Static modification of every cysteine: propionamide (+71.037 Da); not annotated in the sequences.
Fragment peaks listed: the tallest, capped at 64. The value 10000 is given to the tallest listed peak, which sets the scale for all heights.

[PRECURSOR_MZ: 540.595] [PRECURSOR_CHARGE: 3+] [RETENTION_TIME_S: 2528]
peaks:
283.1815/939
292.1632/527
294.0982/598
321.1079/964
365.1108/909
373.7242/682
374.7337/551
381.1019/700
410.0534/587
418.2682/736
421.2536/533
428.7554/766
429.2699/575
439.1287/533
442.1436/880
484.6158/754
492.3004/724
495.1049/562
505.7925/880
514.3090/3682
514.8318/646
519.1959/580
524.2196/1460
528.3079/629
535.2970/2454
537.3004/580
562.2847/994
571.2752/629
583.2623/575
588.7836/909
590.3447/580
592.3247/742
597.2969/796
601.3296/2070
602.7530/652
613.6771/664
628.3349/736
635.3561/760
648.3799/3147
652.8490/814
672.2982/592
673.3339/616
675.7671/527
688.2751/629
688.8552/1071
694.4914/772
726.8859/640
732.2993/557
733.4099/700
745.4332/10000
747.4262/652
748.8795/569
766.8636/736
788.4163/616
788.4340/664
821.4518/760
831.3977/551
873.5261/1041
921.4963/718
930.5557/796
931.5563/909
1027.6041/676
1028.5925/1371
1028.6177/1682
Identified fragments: 421.25 = y(3) | 428.76 = y(7)-NH3++ | 505.79 = y(9)-NH3++ | 514.31 = y(9)++ | 535.30 = y(4) | 601.33 = y(10)++ | 648.38 = y(5) | 745.43 = y(6) | 873.53 = y(7) | 930.56 = y(8) | 931.56 = y(8) M+1 | 1027.60 = y(9)
Proposed sequence: EDCCPGKPLNVFR
ID confidence: confident, 99%
PTMs: only the fixed ones | Elemental formula: C69H110N20O21S2 | Monoisotopic mass: 1618.7596 Da | Intensity explained: 41% | Cleavages seen: 8 of 12 | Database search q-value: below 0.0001 | Protein: Leucine--tRNA ligase, cytoplasmic (LARS1, Q9P2J5) | Protein's organism: Homo sapiens | Precursor neutral mass: 1618.763 Da | Order taken from the database: E1-C3, V11-R13

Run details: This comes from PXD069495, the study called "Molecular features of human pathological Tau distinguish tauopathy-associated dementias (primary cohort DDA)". Organism(s): Homo sapiens. Sample conditions: material: cerebral cortex; clinical group: chronic traumatic encephalopathy; extract: sarkosyl-insoluble fraction. Proteolytic enzyme: trypsin. Spectra were acquired on timsTOF Pro.